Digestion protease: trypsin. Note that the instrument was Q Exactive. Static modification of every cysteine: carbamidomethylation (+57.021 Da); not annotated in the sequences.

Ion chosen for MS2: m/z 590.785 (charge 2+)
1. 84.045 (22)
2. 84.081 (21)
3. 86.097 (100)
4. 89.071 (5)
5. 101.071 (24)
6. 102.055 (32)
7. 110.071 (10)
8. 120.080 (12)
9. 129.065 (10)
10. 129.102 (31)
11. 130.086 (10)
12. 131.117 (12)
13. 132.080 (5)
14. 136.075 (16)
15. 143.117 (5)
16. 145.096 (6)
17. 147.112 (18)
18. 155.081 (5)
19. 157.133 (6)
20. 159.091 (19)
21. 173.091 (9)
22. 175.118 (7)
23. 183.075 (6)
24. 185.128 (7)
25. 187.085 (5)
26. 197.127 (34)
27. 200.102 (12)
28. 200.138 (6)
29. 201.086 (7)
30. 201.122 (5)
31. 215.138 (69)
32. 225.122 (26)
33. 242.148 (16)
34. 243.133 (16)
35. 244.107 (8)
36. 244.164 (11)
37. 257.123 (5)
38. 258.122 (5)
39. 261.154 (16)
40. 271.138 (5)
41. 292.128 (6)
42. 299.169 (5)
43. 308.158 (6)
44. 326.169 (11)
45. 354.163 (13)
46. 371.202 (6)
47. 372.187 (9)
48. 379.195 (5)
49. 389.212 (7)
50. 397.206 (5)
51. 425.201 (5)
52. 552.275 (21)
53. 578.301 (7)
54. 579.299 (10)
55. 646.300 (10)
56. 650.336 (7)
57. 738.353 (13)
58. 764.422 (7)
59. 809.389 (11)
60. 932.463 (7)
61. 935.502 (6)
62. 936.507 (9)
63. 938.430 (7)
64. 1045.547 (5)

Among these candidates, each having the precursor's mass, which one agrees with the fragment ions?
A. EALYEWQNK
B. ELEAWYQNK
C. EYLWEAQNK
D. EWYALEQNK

B
The counts of b and y ions that match are 4 for A, 8 for B, 3 for C and 3 for D.

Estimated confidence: almost certain
Annotation: y1 (147.112); y2 (261.154); y3 (389.212); y4 (552.275); y5 (738.353); y6 (809.389); y7 (938.430); b2 (243.133); y1-H2O (129.102); y1-NH3 (130.086); y3-H2O (371.202); y3-NH3 (372.187); b2-H2O (225.122); b3-H2O (354.163); b4-H2O (425.201); a1 (102.055); a2 (215.138); internal EA-CO (173.091); internal EA-H2O (183.075); internal EA (201.086); internal AW (258.122); internal YQ (292.128); imm(E-H2O) (84.045); imm(K-NH3) (84.081); imm(L/I) (86.097); imm(Q) (101.071); imm(Y) (136.075); imm(W) (159.091)